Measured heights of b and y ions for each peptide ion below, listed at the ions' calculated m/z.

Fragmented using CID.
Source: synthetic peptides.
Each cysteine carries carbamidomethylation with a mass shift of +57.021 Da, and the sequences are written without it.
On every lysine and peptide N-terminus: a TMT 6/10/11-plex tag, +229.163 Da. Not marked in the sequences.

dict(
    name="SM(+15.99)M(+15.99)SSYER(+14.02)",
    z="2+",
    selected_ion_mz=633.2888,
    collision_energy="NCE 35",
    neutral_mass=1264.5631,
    mzs=[189.135,317.202,318.177,401.674,464.238,475.191,481.241,568.273,611.273,655.305,698.305,785.337,802.340,948.400,949.375,1077.443],
    intensities=[40,19,5,1,15,4,16,53,69,12,12,21,15,22,41,100],
    annotation=["y1","b1","y2","y6^2","b2","y7^2","y3","y4","b3","y5","b4","b5","y6","b6","y7","b7"]
)

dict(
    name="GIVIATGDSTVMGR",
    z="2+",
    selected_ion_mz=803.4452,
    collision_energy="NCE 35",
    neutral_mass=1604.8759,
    mzs=[287.192,363.181,400.276,462.249,499.344,563.297,612.428,650.329,683.465,765.356,784.513,822.377,841.534,923.425,956.561,994.462,1043.593,1107.546,1144.641,1206.615,1243.710,1319.699,1374.750,1431.771],
    intensities=[17,3,41,2,54,3,45,100,31,8,15,12,3,22,74,42,3,36,3,30,4,4,2,3],
    annotation=["b1","y3","b2","y4","b3","y5","b4","y6","b5","y7","b6","y8","b7","y9","b8","y10","b9","y11","b10","y12","b11","y13","b12","b13"]
)

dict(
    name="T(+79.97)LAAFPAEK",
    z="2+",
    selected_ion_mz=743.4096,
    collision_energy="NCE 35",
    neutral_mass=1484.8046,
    mzs=[376.276,411.184,505.318,524.268,576.355,595.305,666.343,673.408,813.411,820.477,891.514,962.551,981.501,1075.635,1110.543],
    intensities=[15,17,7,5,3,24,30,100,49,46,48,38,2,53,8],
    annotation=["y1","b1","y2","b2","y3","b3","b4","y4","b5","y5","y6","y7","b7","y8","b8"]
)

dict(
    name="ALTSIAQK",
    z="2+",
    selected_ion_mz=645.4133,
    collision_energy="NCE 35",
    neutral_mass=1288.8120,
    mzs=[301.207,344.731,376.276,414.291,504.334,515.339,575.371,602.371,688.456,715.455,775.488,786.492,876.535,914.551,989.619],
    intensities=[67,17,50,67,50,67,100,50,33,33,50,33,33,17,17],
    annotation=["b1","y4^2","y1","b2","y2","b3","y3","b4","y4","b5","y5","b6","y6","b7","y7"]
)

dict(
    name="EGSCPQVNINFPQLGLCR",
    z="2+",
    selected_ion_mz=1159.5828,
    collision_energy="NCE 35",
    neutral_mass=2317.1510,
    mzs=[335.150,359.213,416.234,503.266,505.255,618.339,663.297,746.398,760.350,779.912,828.438,843.451,888.408,980.480,987.477,990.519,1101.520,1104.562,1214.604,1217.646,1328.647,1331.689,1430.757,1475.715,1558.816,1572.768,1655.869,1700.826,1813.910,1815.899,1870.932,1902.931,1959.953,1984.016],
    intensities=[2,11,6,13,16,11,44,5,2,2,3,100,35,3,52,44,36,70,30,25,38,71,22,60,3,3,84,10,10,13,2,5,21,3],
    annotation=["y2","b1","b2","b3","y4","y5","b4","y6","b5","y13^2","y14^2","y7","b6","y17^2","b7","y8","b8","y9","b9","y10","b10","y11","y12","b11","y13","b12","y14","b13","b14","y15","b15","y16","y17","b16"]
)

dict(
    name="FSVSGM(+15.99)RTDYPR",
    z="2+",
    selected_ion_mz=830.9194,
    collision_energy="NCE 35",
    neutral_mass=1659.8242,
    mzs=[272.172,377.239,435.235,464.271,550.262,563.339,613.805,642.804,650.371,651.310,695.337,707.393,743.864,807.411,1010.529,1098.500,1111.577,1226.604,1284.600,1389.667,1486.720],
    intensities=[3,1,100,1,2,1,5,1,5,3,2,2,3,4,2,1,1,90,1,4,3],
    annotation=["y2","b1","y3","b2","y4","b3","b9^2","y11^2","b4","y5","b10^2","b5","b11^2","y6","b7","y9","b8","b9","y11","b10","b11"]
)

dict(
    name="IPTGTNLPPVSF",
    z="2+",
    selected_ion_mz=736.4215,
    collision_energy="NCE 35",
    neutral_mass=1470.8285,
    mzs=[253.118,343.254,440.307,449.239,541.355,546.292,598.376,659.376,699.424,813.467,926.551,931.488,1023.604,1129.589,1219.725],
    intensities=[2,8,1,1,2,67,2,3,3,3,100,1,1,7,4],
    annotation=["y2","b1","b2","y4","b3","y5","b4","y6","b5","b6","b7","y9","b8","y11","b10"]
)

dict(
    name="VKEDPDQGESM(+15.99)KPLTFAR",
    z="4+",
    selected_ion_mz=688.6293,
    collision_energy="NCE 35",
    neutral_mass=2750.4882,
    mzs=[408.273,465.787,571.827,704.409,728.888,772.404,805.432,845.922,911.472],
    intensities=[2,100,14,1,1,1,5,2,29],
    annotation=["b3^2","b4^2","b6^2","y6","b9^2","b10^2","y12^2","b11^2","y14^2"]
)

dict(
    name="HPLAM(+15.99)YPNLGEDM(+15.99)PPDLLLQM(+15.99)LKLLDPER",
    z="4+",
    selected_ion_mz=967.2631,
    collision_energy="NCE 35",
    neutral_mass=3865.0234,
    mzs=[324.705,367.229,398.223,401.214,479.755,516.241,528.281,577.366,585.302,606.879,609.704,629.325,641.844,648.403,670.355,680.397,712.748,734.876,742.409,744.426,761.760,792.390,795.438,800.102,800.968,843.117,857.510,862.124,865.908,899.818,914.434,937.833,958.502,1020.474,1024.538,1042.214,1055.555,1068.619,1073.550,1077.016,1079.909,1097.229,1117.604,1133.558,1134.924,1142.136,1155.946,1167.274,1169.598,1188.297,1190.100,1199.650,1212.751,1231.311,1264.171,1282.682,1292.682,1339.703,1349.224,1384.189,1406.245,1454.772,1468.746,1536.303,1583.773,1730.808],
    intensities=[3,7,11,17,9,3,1,5,14,1,2,2,35,7,10,2,38,13,2,4,5,27,12,3,5,4,9,5,33,16,11,6,22,10,15,5,3,100,3,3,7,3,8,4,6,11,6,15,5,1,3,34,2,10,22,6,72,4,11,1,7,24,3,3,2,6],
    annotation=["b4^2","b1","b5^2","y3","b6^2","y4","b7^2","b3","b8^2","y8^2","y13^3","y5","b9^2","b4","b10^2","y9^2","y16^3","b11^2","y6","y10^2","y17^3","b12^2","b5","y18^3","y11^2","y19^3","y12^2","y20^3","b13^2","y21^3","b14^2","y22^3","b6","b16^2","y24^3","b23^3","b7","y16^2","y25^3","b17^2","b24^3","y26^3","b25^3","b18^2","y27^3","y17^2","b26^3","y28^3","b8","b27^3","b19^2","y18^2","y8","b28^3","y19^2","b9","y20^2","b10","y21^2","b22^2","y22^2","y23^2","b11","y24^2","b12","b13"]
)

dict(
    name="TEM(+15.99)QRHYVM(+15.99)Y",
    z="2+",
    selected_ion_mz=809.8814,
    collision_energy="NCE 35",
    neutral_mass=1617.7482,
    mzs=[596.293,645.827,719.344,728.307],
    intensities=[25,100,50,50],
    annotation=["b7^2","b8^2","b9^2","y5"]
)

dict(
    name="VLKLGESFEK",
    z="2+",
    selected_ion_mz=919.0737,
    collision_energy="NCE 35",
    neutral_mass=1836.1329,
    mzs=[329.239,376.276,442.323,485.347,505.318,549.868,593.384,652.387,666.918,698.416,731.440,739.419,754.958,799.581,868.461,925.483,969.686,1038.567,1098.729,1185.761,1332.829,1395.825,1461.872,1508.909],
    intensities=[14,38,13,1,12,6,3,18,5,17,17,67,62,100,19,30,13,62,53,11,11,23,36,26],
    annotation=["b1","y1","b2","b5^2","y2","b6^2","b7^2","y3","b8^2","y8^2","b9^2","y4","y9^2","b3","y5","y6","b5","y7","b6","b7","b8","y8","b9","y9"]
)

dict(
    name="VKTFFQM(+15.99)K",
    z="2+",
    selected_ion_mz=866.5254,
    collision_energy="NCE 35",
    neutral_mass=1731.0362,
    mzs=[329.239,376.276,523.311,523.781,541.344,605.373,651.370,678.891,686.497,702.410,787.544,798.438,934.613,945.507,1046.554,1081.681,1209.740,1356.775,1403.812],
    intensities=[5,100,7,2,2,6,9,7,21,19,32,9,12,9,13,12,17,26,14],
    annotation=["b1","y1","y2","y6^2","b5^2","b6^2","y3","b7^2","b2","y7^2","b3","y4","b4","y5","y6","b5","b6","b7","y7"]
)

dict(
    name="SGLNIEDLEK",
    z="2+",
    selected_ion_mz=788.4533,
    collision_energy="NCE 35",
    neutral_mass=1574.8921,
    mzs=[317.202,374.224,376.276,487.308,488.282,505.318,545.303,601.351,618.402,714.435,733.429,843.477,862.472,958.504,975.556,1071.588,1089.599,1200.631,1202.683,1259.704],
    intensities=[7,7,68,25,14,18,11,29,100,25,32,29,32,100,18,14,21,43,14,11],
    annotation=["b1","b2","y1","b3","y6^2","y2","y7^2","b4","y3","b5","y4","b6","y5","b7","y6","b8","y7","b9","y8","y9"]
)

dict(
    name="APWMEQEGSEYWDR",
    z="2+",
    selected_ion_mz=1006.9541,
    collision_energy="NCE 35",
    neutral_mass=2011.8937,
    mzs=[301.207,398.260,456.696,476.225,584.339,585.247,639.289,649.768,715.380,768.331,808.328,844.422,855.363,856.854,912.385,972.481,1041.427,1101.524,1158.545,1169.486,1245.577,1298.528,1374.620,1429.569,1537.683,1615.648,1712.701,1723.762,1838.789],
    intensities=[18,2,2,4,13,8,33,3,21,10,4,26,10,43,65,23,13,45,8,26,4,23,22,28,15,4,100,4,36],
    annotation=["b1","b2","y7^2","y3","b3","y9^2","y4","y10^2","b4","y5","y12^2","b5","y6","y13^2","y7","b6","y8","b7","b8","y9","b9","y10","b10","y11","b11","y12","y13","b12","b13"]
)